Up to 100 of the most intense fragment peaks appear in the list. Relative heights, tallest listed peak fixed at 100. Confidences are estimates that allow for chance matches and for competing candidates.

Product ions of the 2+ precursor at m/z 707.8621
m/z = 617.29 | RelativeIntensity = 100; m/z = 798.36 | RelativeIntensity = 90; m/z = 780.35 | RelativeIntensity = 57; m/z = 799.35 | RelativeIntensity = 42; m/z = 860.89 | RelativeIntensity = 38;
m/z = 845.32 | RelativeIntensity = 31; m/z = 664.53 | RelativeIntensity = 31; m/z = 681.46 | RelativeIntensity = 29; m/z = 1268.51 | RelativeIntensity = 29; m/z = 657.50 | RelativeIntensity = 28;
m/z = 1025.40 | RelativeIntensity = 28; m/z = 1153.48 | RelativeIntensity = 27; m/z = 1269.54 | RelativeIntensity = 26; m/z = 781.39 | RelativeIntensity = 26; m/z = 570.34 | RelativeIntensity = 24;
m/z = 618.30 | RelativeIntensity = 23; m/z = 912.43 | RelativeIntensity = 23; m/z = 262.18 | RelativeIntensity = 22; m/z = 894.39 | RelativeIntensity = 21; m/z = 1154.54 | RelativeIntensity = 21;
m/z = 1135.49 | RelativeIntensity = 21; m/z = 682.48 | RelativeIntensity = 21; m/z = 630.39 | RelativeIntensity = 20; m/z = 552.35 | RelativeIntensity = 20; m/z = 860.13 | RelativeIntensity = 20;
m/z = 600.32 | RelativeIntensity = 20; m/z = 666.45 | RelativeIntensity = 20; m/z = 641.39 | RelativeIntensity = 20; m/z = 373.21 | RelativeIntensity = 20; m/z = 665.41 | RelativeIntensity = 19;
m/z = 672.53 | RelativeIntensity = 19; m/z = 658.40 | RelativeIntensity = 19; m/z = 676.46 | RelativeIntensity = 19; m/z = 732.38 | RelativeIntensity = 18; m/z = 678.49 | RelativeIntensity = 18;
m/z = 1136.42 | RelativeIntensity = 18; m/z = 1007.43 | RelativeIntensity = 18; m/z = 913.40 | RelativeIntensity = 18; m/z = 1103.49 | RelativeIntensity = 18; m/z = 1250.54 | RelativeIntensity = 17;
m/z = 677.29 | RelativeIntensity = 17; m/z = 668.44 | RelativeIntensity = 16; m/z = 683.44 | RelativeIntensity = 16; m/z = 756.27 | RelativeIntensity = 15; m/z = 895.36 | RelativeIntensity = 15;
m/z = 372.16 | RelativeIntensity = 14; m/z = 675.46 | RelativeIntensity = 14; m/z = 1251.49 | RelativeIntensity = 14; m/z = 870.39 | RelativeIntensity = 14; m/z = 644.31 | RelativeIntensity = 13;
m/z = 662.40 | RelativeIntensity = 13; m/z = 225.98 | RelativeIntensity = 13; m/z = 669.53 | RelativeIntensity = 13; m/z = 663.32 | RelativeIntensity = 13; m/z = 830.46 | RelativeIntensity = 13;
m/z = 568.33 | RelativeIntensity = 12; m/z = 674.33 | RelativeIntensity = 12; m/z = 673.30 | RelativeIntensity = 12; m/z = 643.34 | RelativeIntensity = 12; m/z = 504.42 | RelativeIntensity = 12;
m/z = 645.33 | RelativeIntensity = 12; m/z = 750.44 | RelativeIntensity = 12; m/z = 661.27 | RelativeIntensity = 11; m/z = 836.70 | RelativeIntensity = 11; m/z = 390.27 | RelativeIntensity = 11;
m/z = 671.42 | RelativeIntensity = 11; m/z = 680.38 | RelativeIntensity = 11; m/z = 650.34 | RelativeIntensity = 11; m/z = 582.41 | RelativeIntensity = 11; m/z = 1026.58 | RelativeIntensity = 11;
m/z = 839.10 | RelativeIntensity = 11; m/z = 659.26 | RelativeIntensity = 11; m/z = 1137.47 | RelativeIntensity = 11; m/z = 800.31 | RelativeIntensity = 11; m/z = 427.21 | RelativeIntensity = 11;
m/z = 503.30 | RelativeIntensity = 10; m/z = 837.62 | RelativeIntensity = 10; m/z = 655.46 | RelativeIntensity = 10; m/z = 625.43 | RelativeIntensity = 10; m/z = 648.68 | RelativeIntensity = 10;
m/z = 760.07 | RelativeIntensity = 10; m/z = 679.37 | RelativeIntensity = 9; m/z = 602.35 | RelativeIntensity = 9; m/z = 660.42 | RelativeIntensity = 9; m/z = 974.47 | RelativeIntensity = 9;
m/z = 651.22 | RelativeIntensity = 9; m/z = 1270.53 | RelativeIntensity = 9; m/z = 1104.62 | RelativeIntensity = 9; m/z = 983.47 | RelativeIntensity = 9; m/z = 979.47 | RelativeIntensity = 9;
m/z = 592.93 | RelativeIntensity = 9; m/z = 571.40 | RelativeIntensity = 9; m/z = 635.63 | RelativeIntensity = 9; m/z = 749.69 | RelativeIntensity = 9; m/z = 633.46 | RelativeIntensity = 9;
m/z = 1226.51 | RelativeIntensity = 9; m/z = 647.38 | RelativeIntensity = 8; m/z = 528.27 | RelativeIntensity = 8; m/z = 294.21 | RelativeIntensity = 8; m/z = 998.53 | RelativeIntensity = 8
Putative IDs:
1. [+42.0106]-LREEIDNLQDK, very likely, 85%
2. anything else, long shot, 15%
PTMs: acetylation on the N-terminus; Chemical formula: C59H99N17O23; Explained intensity: 45%; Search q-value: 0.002; Source protein: C2 domain-containing protein (TCDM_11424, V5B4V3); Residues: 356-366; Observed mass: 1413.710 Da; Residues whose order the peaks leave open: L1-R2
Ions assigned:
mz,ion
262.18,y2
294.21,b2-H2O
390.27,y3
503.30,y4
552.35,b4-H2O or y9(2+)
570.34,b4
571.40,b4 M+1
617.29,y5
618.30,y5 M+1
732.38,y6
780.35,b6-H2O
781.39,b6-H2O M+1
798.36,b6
799.35,b6 M+1
845.32,y7
894.39,b7-H2O
912.43,b7
974.47,y8
1007.43,b8-H2O
1025.40,b8
1026.58,b8 M+1
1103.49,y9
1104.62,y9 M+1
1135.49,b9-H2O
1136.42,b9-H2O M+1
1153.48,b9
1154.54,b9 M+1
1250.54,b10-H2O
1251.49,b10-H2O M+1
1268.51,b10
1269.54,b10 M+1

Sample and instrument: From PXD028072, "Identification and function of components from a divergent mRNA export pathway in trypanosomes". Source organism: Trypanosoma cruzi Dm28c. The sample: strain: Dm28c; genotype: wild type. The protease used was trypsin. Instrument = LTQ Orbitrap XL ETD. Expect fragment mass errors of up to 0.5 m/z.